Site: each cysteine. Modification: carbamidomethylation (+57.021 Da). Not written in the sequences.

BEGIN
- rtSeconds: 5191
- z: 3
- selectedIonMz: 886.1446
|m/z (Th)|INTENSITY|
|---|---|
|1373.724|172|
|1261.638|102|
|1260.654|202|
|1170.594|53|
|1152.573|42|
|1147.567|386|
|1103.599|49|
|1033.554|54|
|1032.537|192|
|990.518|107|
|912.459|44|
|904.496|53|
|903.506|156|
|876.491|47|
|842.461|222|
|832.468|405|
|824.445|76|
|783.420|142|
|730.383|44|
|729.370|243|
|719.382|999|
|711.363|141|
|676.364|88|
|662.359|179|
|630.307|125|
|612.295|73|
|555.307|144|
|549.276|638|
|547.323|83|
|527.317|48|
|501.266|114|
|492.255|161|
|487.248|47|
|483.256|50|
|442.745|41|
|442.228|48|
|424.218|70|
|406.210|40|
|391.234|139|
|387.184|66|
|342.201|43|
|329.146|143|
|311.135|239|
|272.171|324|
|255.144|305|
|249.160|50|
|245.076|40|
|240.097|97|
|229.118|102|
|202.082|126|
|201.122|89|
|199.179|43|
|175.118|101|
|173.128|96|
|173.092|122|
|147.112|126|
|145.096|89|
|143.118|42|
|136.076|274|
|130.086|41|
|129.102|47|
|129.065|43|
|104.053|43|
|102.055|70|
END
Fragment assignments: 102.055 = immonium E, 136.076 = immonium Y, 145.096 = a2, 173.092 = b2, 173.128 = int SI-CO, 175.118 = y1, 201.122 = int SI, 229.118 = int EV, 245.076 = int DE, 255.144 = y2-NH3, 272.171 = y2, 329.146 = int PSGS, 342.201 = int IEV, 387.184 = int SGIE, 442.228 = int PSGSI, 483.256 = b6-H2O, 492.255 = y4, 501.266 = b6, 549.276 = y5, 612.295 = b7-H2O, 630.307 = b7, 662.359 = y6, 711.363 = b8-H2O, 719.382 = y7, 729.370 = b8, 824.445 = b9-H2O, 832.468 = y8, 842.461 = b9, 903.506 = y9, 1032.537 = y10, 1147.567 = y11, 1170.594 = b13, 1260.654 = y12, 1373.724 = y13
Putative peptide: TAASGIEVIPSGSILLDEALGIGGYPR
Probability: 99%
Mods: none
Molecular formula: C118H194N30O39
Backbone bonds with an ion: 18 of 26
Protein: Protein RecA (recA, A0AA87NQ37)
Residues: 47-73
Order not shown by the fragments: T1-A2, A3-I6, P10-S13, G24-Y25

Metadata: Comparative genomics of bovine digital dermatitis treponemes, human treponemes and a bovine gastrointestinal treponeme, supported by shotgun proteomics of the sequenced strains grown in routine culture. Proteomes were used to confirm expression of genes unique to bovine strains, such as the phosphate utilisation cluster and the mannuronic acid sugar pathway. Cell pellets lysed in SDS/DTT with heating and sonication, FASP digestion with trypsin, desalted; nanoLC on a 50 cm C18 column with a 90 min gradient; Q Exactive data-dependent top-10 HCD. Experimental condition: material: cell pellet. The proteins had been digested by trypsin. Spectra from Q Exactive.